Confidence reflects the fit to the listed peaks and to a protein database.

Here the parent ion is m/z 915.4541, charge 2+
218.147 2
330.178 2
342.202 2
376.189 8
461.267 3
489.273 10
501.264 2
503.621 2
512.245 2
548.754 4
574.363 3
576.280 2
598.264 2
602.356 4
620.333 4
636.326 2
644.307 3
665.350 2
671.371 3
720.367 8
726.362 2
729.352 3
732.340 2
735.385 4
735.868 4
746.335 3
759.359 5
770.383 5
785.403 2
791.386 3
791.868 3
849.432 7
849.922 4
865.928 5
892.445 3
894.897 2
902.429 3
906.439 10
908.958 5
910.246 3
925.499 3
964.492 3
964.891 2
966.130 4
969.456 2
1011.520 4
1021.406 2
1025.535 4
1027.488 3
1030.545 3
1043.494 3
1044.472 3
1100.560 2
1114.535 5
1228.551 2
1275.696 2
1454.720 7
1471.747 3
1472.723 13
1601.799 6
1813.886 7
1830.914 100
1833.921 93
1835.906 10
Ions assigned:
- b3, 376.189
- b4, 489.273
- y10-H2O^2+, 548.754
- a5, 574.363
- b5, 602.356
- b13^2+, 735.868
- b14^2+, 785.403
- b15^2+, 849.432
- y15^2+, 865.928
- b9, 1011.520
- y11, 1228.551
- y13, 1454.720
- y14, 1601.799
First choice: VEFLLNAHSSKDEVQN
Certainty: 99%
Modified residues: none
Molecular formula: C79H124N22O28
Calculated monoisotopic mass: 1828.8955 Da
Precursor error: -1.0 ppm
Bond coverage: 9 of 15
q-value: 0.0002
Protein match: Collagen alpha-3(VI) chain (COL6A3, P12111)
Residues: 1282-1297
Observed mass: 1828.894 Da

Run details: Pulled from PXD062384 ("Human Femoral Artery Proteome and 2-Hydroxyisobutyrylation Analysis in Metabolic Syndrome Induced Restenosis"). Sample from Homo sapiens. Digestion of the proteins employed trypsin. Instrument: timsTOF Pro. The software merged each recognised isotope cluster into one peak at charge 1.